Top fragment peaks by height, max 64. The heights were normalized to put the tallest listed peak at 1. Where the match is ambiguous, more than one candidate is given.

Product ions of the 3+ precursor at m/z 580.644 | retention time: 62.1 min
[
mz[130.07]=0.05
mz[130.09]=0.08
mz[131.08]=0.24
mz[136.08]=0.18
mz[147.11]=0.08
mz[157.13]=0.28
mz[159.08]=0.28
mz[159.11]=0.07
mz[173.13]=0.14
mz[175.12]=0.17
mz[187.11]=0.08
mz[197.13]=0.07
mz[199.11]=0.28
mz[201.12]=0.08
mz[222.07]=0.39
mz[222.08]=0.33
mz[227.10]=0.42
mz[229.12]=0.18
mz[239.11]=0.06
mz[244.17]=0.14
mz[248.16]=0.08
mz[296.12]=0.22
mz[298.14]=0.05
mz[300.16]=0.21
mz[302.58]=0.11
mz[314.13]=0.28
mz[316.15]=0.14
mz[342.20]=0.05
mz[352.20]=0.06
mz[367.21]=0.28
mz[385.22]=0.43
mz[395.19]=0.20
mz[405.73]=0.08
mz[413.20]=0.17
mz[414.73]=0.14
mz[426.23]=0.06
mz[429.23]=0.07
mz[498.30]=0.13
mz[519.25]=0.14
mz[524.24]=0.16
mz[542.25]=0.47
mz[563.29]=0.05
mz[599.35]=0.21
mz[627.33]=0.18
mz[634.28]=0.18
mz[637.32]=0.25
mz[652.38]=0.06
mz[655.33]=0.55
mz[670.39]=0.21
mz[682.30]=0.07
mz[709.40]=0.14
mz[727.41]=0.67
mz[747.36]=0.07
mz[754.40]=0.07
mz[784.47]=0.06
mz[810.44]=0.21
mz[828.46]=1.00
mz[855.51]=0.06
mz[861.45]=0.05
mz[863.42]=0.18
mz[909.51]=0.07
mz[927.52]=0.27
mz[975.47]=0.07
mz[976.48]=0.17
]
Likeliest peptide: GTPESVELVTGATIHTK [confident]
Modified residues: none; Monoisotopic mass: 1738.9101 Da; Cleavages seen: 10 of 16; From protein: Cytochrome P450 97B2 (KK1_025378, A0A151SCY3); Position in protein: 518-534; Organism: Cajanus cajan
Peak annotations: y1 +K at 147.11; y2 +T at 248.16; y3 +H at 385.22; y4 +I at 498.30; y5 +T at 599.35; y6 +A at 670.39; y7 +G at 727.41; y8 +T at 828.46; y8 2+ at 414.73; y9 +V at 927.52; b2 +GT at 159.08; y1-NH3 at 130.09; y3-H2O at 367.21; y6-H2O at 652.38; y7-H2O at 709.40; y8-H2O at 810.44; y8-H2O 2+ at 405.73; y9-H2O at 909.51; b7-H2O at 682.30; a2 at 131.08; internal PES-H2O at 296.12; internal ESV-H2O at 298.14; internal PES at 314.13; internal ESV at 316.15; internal VEL at 342.20; internal TIH at 352.20; internal PESV at 413.20; internal SVEL at 429.23; internal PESVE at 542.25; internal PESVEL at 655.33
Likely also present: AIDLIDEAGSR, 2+, precursor 580.30. Ions: y1 at 175.12; b3 at 300.16; y5 at 519.25; y6 at 634.28; y7 at 747.36; y9 at 975.47

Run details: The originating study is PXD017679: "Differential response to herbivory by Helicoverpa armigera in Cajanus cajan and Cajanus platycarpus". Sample species: Cajanus cajan. Conditions of this sample: material: leaf. The digestion used trypsin. Acquisition was done on Q Exactive HF.